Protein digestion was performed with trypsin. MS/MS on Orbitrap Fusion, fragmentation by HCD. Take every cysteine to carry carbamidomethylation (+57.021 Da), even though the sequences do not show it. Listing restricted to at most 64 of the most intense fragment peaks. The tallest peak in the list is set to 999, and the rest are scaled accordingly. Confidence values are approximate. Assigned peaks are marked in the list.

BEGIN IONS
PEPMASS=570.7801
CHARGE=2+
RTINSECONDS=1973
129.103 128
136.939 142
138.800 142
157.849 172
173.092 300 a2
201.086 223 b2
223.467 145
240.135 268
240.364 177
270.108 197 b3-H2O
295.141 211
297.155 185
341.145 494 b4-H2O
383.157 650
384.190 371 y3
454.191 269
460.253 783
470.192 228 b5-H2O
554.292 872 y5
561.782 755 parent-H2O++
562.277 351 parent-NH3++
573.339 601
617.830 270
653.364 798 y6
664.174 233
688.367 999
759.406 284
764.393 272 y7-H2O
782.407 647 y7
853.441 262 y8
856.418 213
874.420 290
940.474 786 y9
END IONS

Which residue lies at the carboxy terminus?
L/I, leucine or isoleucine.

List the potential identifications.
EASAEVGLHDL [almost certain]

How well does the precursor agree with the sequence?
Expected m/z 570.7802; deviation -0.2 ppm.

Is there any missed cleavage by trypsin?
No, none.